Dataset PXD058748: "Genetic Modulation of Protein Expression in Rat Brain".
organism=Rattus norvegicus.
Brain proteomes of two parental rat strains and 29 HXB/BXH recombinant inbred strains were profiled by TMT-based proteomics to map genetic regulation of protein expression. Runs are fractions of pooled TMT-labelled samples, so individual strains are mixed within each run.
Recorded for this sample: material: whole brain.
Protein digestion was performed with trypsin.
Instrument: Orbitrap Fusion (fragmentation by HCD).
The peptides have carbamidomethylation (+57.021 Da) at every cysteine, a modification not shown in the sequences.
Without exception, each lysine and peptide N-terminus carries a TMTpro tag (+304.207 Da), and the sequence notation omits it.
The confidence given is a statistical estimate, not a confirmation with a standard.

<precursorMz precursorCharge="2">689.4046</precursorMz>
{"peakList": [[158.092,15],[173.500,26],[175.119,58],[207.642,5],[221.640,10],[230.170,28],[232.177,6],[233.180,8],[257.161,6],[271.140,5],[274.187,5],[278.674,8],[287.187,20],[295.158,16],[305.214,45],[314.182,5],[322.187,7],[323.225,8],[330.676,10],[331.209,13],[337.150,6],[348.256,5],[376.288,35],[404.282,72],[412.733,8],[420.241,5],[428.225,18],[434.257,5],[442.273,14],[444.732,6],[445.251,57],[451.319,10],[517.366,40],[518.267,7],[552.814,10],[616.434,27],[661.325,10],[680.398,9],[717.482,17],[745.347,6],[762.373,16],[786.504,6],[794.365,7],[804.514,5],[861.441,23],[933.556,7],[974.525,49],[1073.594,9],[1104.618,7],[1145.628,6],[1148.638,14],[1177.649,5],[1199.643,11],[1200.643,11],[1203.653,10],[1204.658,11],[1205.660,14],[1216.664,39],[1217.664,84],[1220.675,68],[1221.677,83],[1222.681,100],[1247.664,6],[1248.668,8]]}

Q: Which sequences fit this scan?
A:
* VIVTSENGVR (confidence 0.99)

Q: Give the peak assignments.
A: 158.092 [y1-NH3], 175.119 [y1], 257.161 [y2-NH3], 271.140 [internal NGV], 274.187 [y2], 305.214 [whole tag], 314.182 [y3-NH3], 331.209 [y3], 376.288 [a1], 404.282 [b1], 428.225 [y4-NH3], 445.251 [y4], 517.366 [b2], 616.434 [b3], 661.325 [y6], 680.398 [p-H2O++], 717.482 [b4], 745.347 [y7-NH3], 762.373 [y7], 786.504 [b5-H2O], 804.514 [b5], 861.441 [y8], 933.556 [b6], 974.525 [y9], 1104.618 [b8]